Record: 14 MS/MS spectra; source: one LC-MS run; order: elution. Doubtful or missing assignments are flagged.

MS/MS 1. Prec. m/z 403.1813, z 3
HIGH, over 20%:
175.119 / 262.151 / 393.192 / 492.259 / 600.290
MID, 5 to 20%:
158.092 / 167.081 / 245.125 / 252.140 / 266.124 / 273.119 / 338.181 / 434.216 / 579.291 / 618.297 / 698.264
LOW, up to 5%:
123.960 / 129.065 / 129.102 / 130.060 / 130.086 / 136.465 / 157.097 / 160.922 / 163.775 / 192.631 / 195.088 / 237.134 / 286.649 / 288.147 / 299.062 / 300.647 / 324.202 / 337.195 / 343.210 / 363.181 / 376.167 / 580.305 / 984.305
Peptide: AGHVS(+79.97)PSVMSR, 99%
Assigned peaks:
129.065	b2
158.092	y1-NH3
175.119	y1
195.088	int. GH
237.134	int. HV
245.125	y2-NH3
262.151	y2
266.124	b3
376.167	y3-NH3
393.192	y3
434.216	b5-H3PO4
492.259	y4
579.291	y5
618.297	b7-H3PO4
698.264	b7-H2O

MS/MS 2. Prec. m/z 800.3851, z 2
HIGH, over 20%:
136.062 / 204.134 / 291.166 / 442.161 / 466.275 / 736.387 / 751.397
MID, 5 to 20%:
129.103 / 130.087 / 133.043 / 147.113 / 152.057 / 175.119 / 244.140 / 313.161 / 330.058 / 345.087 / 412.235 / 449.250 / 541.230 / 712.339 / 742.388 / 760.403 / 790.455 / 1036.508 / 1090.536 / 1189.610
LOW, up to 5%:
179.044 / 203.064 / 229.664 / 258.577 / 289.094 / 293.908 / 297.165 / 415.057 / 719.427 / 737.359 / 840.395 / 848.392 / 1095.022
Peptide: RSS(+79.97)VNGEAGPVPPPR, 90%; or RS(+79.97)SVNGEAGPVPPPR, 5%
These differ only in where the modification sits.
Assigned peaks under the best match:
175.119	y1
244.140	b2
313.161	b3-H3PO4
412.235	b4-H3PO4
449.250	y4-NH3
466.275	y4
712.339	b7-H3PO4
719.427	y7
751.397	prec-H3PO4²⁺
790.455	y8
840.395	b9-H3PO4
1036.508	b11-H3PO4
1189.610	y12

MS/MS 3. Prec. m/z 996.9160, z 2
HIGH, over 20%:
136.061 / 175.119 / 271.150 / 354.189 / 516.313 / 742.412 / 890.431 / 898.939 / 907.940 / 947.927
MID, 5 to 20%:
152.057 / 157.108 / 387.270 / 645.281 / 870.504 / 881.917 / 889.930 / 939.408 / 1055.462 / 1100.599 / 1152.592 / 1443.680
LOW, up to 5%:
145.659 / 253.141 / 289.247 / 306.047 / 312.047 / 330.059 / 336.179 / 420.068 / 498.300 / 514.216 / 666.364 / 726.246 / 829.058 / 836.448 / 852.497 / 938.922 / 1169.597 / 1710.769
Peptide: RNT(+79.97)C(+57.02)NS(+79.97)TEKPEELVR, 95%
Assigned peaks:
157.108	y1-H2O
175.119	y1
253.141	b2-H2O
271.150	b2
354.189	b3-H3PO4
387.270	y3
498.300	y4-H2O
514.216	b4-H3PO4
516.313	y4
726.246	b5
742.412	y6
852.497	y7-H2O
870.504	y7
947.927	prec-H3PO4²⁺
1100.599	y9
1169.597	y10-H3PO4
1443.680	y12-H3PO4

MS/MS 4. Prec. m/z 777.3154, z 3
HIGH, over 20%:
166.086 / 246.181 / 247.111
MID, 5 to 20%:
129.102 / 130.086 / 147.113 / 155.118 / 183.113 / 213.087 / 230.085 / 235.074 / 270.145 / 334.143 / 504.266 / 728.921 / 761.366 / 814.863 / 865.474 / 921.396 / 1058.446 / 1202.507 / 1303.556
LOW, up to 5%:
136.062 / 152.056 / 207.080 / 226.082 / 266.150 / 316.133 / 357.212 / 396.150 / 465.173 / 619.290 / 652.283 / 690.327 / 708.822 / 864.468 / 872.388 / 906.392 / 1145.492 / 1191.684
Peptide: VM(+15.99)SSS(+79.97)NPDLTGSHC(+57.02)AADEEVK, 80%; or VM(+15.99)SS(+79.97)SNPDLTGSHC(+57.02)AADEEVK, 10%; or VM(+15.99)S(+79.97)SSNPDLTGSHC(+57.02)AADEEVK, 5%
These differ only in where the modification sits.
Assigned peaks under the best match:
129.102	y1-H2O
130.086	y1-NH3
147.113	y1
183.113	b2-CH4SO
207.080	int. M(+15.99)S-CO
213.087	int. PD
235.074	int. M(+15.99)S
246.181	y2
247.111	b2
270.145	b3-CH4SO
316.133	b3-H2O
334.143	b3
357.212	y3-H2O
504.266	y4
619.290	y5
652.283	y12²⁺
690.327	y6
708.822	y13²⁺
761.366	y7
814.863	y15²⁺
906.392	y17-H3PO4²⁺
921.396	y8
1058.446	y9
1145.492	y10
1202.507	y11
1303.556	y12

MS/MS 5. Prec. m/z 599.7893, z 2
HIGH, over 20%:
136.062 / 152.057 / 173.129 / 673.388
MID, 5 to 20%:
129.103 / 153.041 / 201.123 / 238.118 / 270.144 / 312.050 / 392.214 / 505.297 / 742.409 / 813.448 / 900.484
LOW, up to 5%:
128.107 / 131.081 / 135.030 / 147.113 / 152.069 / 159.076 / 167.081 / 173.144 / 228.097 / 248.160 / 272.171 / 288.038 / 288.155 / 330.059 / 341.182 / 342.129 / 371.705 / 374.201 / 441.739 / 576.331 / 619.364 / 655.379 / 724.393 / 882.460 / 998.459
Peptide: SLSAS(+79.97)PALGSTK, 99%
Assigned peaks:
129.103	y1-H2O
131.081	int. SA-CO
147.113	y1
159.076	int. SA
173.129	a2
201.123	b2
248.160	y2
270.144	b3-H2O
288.155	b3
341.182	b4-H2O
371.705	y8-H3PO4²⁺
374.201	y4-H2O
392.214	y4
505.297	y5
576.331	y6
655.379	y7-H2O
673.388	y7
742.409	y8-H3PO4
813.448	y9-H3PO4
900.484	y10-H3PO4
998.459	y10

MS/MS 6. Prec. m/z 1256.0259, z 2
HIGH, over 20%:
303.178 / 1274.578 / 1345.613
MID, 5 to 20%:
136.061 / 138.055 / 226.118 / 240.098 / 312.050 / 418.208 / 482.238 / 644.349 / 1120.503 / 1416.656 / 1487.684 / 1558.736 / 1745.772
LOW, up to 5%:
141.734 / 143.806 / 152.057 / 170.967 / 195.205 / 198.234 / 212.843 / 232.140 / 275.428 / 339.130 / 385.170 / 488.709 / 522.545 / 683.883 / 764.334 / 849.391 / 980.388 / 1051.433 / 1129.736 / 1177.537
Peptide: NTADS(+79.97)PTGEAAAAPGPSSSAC(+57.02)LDAGR, 75%; or NTADSPT(+79.97)GEAAAAPGPSSSAC(+57.02)LDAGR, 10%; or NT(+79.97)ADSPTGEAAAAPGPSSSAC(+57.02)LDAGR, 5%
These differ only in where the modification sits.
Assigned peaks under the best match:
226.118	int. APG
232.140	y2
303.178	y3
385.170	int. PTGE
418.208	y4
849.391	y8
1120.503	y11
1177.537	y12
1274.578	y13
1345.613	y14
1416.656	y15
1487.684	y16
1558.736	y17

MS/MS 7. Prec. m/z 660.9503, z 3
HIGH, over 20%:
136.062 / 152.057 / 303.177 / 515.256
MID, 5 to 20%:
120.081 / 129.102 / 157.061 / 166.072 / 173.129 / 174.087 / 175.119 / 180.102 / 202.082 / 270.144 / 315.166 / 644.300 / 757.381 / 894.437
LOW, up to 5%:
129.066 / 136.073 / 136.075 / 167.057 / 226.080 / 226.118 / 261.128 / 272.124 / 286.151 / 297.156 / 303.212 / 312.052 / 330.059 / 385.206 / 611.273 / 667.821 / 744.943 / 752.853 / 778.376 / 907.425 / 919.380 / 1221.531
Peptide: NSLM(+15.99)SLS(+79.97)EEHLEPDQR, 99%
Assigned peaks:
174.087	a2
175.119	y1
202.082	b2
261.128	int. LM(+15.99)
286.151	y2-NH3
297.156	b3-H2O
303.177	y2
315.166	b3
515.256	y4
611.273	y10-H3PO4²⁺
644.300	y5
667.821	y11-H3PO4²⁺
757.381	y6
894.437	y7

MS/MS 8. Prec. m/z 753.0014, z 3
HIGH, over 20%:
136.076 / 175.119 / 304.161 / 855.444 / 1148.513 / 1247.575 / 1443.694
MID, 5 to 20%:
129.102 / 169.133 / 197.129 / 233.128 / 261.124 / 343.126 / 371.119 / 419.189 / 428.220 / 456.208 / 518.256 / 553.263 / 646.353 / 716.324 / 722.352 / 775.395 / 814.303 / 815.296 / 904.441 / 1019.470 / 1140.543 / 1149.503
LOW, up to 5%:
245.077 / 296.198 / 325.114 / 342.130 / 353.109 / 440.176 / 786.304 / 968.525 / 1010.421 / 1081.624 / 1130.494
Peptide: YPSGS(+79.97)EIPVVEDEEKVDER, 55%; or YPS(+79.97)GSEIPVVEDEEKVDER, 40%
These differ only in where the modification sits.
Assigned peaks under the best match:
136.076	Imm-Y
169.133	int. PV-CO
175.119	y1
197.129	int. PV
233.128	a2
245.077	int. ED
261.124	b2
296.198	int. PVV
304.161	y2
419.189	y3
518.256	y4
646.353	y5
716.324	b7-H3PO4
722.352	y12²⁺
775.395	y6
786.304	a7
814.303	b7
904.441	y7
1010.421	b9
1019.470	y8
1130.494	y9-H2O
1148.513	y9
1247.575	y10
1443.694	y12

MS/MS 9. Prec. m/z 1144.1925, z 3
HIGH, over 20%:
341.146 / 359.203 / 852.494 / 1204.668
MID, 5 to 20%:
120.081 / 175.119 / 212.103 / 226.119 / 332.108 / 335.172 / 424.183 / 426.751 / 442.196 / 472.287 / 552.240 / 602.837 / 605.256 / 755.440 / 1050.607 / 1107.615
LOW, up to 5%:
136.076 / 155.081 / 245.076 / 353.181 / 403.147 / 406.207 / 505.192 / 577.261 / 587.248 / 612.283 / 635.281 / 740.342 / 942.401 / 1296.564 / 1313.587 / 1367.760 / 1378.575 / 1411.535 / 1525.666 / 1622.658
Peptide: TSSDS(+79.97)ALHTSVMNPNPQDTYPGPTPPSVLPSR, 20%; or TSS(+79.97)DSALHTSVMNPNPQDTYPGPTPPSVLPSR, 20%; or TSSDSALHTS(+79.97)VMNPNPQDTYPGPTPPSVLPSR, 15%; or TS(+79.97)SDSALHTSVMNPNPQDTYPGPTPPSVLPSR, 15%; or other, 30%
These differ only in where the modification sits.
Assigned peaks under the best match:
136.076	Imm-Y
155.081	int. PG
175.119	y1
212.103	int. NP
226.119	int. PQ
341.146	int. PQD
353.181	int. PGPT
359.203	y3
426.751	y8²⁺
442.196	int. PQDT
472.287	y4
552.240	int. PNPQD
602.837	y12²⁺
605.256	int. PQDTY
755.440	y7
852.494	y8
1107.615	y11
1204.668	y12
1313.587	b13-H3PO4
1378.575	b26-NH3²⁺
1622.658	b15

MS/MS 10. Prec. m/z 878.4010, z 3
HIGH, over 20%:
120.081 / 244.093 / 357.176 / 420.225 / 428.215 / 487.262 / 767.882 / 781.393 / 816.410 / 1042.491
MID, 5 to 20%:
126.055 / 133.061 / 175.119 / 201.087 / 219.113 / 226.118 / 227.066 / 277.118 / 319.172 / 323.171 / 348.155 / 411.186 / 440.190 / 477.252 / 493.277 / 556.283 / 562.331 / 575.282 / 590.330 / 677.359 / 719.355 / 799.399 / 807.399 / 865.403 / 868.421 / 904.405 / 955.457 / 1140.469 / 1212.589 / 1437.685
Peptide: DQLAFEAEPPPQGLSSSPQS(+79.97)PAGSR, 98%
Assigned peaks:
120.081	Imm-F
175.119	y1
201.087	int. EA
219.113	int. AF
226.118	int. PQ
227.066	b2-NH3
244.093	b2
277.118	int. FE
319.172	y3
323.171	int. PPQ
348.155	int. AFE
357.176	b3
411.186	b4-NH3
420.225	int. PPPQ
428.215	b4
440.190	y8²⁺
487.262	y5
493.277	int. PPQGL
556.283	y6-H3PO4
575.282	b5
590.330	int. PPPQGL
719.355	y15-H3PO4²⁺
767.882	y16-H3PO4²⁺
781.393	y8-H3PO4
816.410	y17-H3PO4²⁺
865.403	y17²⁺
868.421	y9-H3PO4
904.405	b8
955.457	y10-H3PO4
1042.491	y11-H3PO4
1140.469	y11
1212.589	y13-H3PO4

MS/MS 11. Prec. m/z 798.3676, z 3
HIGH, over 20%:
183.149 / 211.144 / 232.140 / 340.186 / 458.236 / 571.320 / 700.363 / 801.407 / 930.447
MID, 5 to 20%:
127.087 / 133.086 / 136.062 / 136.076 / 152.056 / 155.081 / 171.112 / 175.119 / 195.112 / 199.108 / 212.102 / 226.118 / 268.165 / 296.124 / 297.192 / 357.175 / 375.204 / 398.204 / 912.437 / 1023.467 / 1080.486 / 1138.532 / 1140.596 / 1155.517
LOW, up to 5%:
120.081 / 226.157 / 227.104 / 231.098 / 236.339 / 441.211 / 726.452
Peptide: LGADGAGSTES(+79.97)LGGPLETELPEGR, 55%; or LGADGAGS(+79.97)TESLGGPLETELPEGR, 25%; or LGADGAGST(+79.97)ESLGGPLETELPEGR, 10%
These differ only in where the modification sits.
Assigned peaks under the best match:
127.087	int. GP-CO
155.081	int. GP
171.112	b2
175.119	y1
183.149	int. PL-CO
199.108	int. PE-CO
211.144	int. PL
212.102	int. GGP
227.104	int. PE
231.098	int. TE
232.140	y2
268.165	int. GPL
340.186	int. PLE
357.175	b4
441.211	y4-NH3
458.236	y4
571.320	y5
700.363	y6
801.407	y7
912.437	y8-H2O
930.447	y8
1140.596	y10
1155.517	b14-H3PO4

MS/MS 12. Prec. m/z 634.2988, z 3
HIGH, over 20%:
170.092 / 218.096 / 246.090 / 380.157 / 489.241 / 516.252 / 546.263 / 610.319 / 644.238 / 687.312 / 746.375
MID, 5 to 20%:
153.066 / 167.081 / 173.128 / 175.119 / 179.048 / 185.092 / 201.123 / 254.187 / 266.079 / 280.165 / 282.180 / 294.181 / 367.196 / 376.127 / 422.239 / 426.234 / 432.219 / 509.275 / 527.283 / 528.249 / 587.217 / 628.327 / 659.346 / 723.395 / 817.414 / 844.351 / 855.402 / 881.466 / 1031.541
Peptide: NMPSLSAATLASLGGTSS(+79.97)R, 50%; or NMPSLSAATLASLGGTS(+79.97)SR, 35%; or NMPSLSAATLASLGGT(+79.97)SSR, 10%
These differ only in where the modification sits.
Assigned peaks under the best match:
167.081	int. PS-H2O
173.128	int. SL-CO
175.119	y1
185.092	int. PS
201.123	int. SL
218.096	a2
246.090	b2
432.219	y4-H3PO4
489.241	y5-H3PO4
527.283	int. PSLSAA
546.263	y6-H3PO4
587.217	y5
644.238	y6
659.346	y7-H3PO4
746.375	y8-H3PO4
817.414	y9-H3PO4
844.351	y8
855.402	b9-H2O
1031.541	y11-H3PO4

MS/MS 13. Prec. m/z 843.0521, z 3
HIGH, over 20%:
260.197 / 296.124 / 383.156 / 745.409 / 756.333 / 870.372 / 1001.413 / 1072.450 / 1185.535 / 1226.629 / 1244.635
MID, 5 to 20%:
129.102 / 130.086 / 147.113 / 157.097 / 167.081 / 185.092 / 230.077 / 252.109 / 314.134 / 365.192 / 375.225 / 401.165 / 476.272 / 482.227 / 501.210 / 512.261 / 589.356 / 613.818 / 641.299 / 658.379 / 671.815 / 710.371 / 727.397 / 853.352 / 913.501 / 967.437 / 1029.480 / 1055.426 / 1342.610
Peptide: HNLFEDNMALPSESVSS(+79.97)LTDLK, 80%; or HNLFEDNMALPSESVS(+79.97)SLTDLK, 15%
These differ only in where the modification sits.
Assigned peaks under the best match:
129.102	y1-H2O
130.086	y1-NH3
147.113	y1
157.097	int. PS-CO
167.081	int. PS-H2O
185.092	int. PS
230.077	int. DN
252.109	b2
260.197	y2
296.124	int. PSE-H2O
314.134	int. PSE
365.192	b3
375.225	y3
401.165	int. PSES
476.272	y4
501.210	b8²⁺
512.261	b4
589.356	y5
641.299	b5
658.379	y6-H3PO4
671.815	y12²⁺
745.409	y7-H3PO4
756.333	b6
853.352	b7-NH3
870.372	b7
1001.413	b8
1029.480	y9
1055.426	b9-NH3
1072.450	b9
1185.535	b10
1244.635	y12-H3PO4
1342.610	y12

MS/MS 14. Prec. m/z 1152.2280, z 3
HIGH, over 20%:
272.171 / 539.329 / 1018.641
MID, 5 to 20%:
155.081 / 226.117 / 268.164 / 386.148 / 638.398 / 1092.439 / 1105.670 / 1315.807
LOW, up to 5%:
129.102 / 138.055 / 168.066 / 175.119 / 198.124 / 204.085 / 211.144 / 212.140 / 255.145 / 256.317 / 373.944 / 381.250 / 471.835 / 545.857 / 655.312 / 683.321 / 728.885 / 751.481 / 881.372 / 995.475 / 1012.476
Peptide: LPGS(+79.97)VSEC(+57.02)SLPSASAGSSPQC(+57.02)PLSPGLIVPGIPR, 35%; or LPGSVS(+79.97)EC(+57.02)SLPSASAGSSPQC(+57.02)PLSPGLIVPGIPR, 30%; or LPGSVSEC(+57.02)S(+79.97)LPSASAGSSPQC(+57.02)PLSPGLIVPGIPR, 15%; or other, 20%
These differ only in where the modification sits.
Assigned peaks under the best match:
155.081	int. PG
175.119	y1
198.124	int. PQ-CO
211.144	b2
226.117	int. PQ
255.145	y2-NH3
268.164	b3
272.171	y2
381.250	int. PGLI
386.148	int. PQC(+57.02)
539.329	y5
638.398	y6
683.321	int. PQC(+57.02)PLS
751.481	y7
1012.476	b10-H3PO4
1018.641	y10
1092.439	b10-H2O
1105.670	y11
1315.807	y13

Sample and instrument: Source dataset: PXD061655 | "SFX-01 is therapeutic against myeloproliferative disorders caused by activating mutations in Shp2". The sample was taken from Mus musculus. Experimental condition: material: CD11b+ myeloid bone marrow cells; genotype: Ptpn11 D61G heterozygous; time: 2 h; medium: serum-free medium; extract: TiO2-enriched phosphopeptides. The enzyme used for digestion was trypsin. Instrument of acquisition: Q Exactive.